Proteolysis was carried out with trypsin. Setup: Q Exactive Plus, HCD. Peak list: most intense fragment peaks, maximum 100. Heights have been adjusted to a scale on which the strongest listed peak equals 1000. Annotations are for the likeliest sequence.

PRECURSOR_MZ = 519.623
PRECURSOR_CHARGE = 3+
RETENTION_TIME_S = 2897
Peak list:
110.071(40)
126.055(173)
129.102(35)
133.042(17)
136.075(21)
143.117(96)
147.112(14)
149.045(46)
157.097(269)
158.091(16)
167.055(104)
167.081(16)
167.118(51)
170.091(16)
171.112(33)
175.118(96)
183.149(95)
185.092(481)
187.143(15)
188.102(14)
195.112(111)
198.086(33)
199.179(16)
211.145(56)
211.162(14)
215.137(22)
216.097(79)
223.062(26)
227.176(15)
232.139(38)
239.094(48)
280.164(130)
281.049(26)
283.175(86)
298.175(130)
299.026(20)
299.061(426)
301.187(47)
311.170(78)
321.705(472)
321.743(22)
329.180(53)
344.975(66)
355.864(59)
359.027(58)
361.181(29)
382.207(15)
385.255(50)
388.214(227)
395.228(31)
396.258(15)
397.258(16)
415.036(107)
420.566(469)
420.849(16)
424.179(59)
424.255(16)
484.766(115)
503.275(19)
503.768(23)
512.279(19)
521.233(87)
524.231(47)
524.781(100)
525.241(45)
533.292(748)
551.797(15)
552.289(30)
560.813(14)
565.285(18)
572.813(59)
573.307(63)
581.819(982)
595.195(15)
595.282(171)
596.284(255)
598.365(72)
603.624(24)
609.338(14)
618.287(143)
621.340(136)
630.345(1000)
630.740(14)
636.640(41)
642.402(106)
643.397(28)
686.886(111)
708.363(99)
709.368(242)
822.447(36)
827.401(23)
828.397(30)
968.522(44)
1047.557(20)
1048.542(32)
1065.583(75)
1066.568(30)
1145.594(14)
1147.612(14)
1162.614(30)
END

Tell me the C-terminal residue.
R (arginine).

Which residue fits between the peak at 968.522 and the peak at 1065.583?
Gap 97.061: proline (P), residue mass 97.053.

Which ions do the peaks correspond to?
[(175.12, "y1"), (385.26, "y3"), (642.40, "y5"), (321.71, "y5++"), (968.52, "y8"), (484.77, "y8++"), (1065.58, "y9"), (533.29, "y9++"), (581.82, "y10++"), (630.35, "y11++"), (420.57, "y11+++"), (686.89, "y12++"), (185.09, "b2"), (298.18, "b3"), (395.23, "b4"), (158.09, "y1-NH3"), (1047.56, "y9-H2O"), (1048.54, "y9-NH3"), (524.78, "y9-NH3++"), (1145.59, "y10-NH3"), (572.81, "y10-H2O++"), (573.31, "y10-NH3++"), (621.34, "y11-H2O++"), (167.08, "b2-H2O"), (280.16, "b3-H2O"), (157.10, "a2"), (167.12, "int(PP-CO)"), (183.15, "int(PL-CO)"), (195.11, "int(PP)"), (211.15, "int(PL)"), (424.18, "int(PPND)"), (521.23, "int(PPPND)"), (618.29, "int(PPPPND)")]

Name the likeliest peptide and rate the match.
* SPLPPPPNDTRPIR - 0.99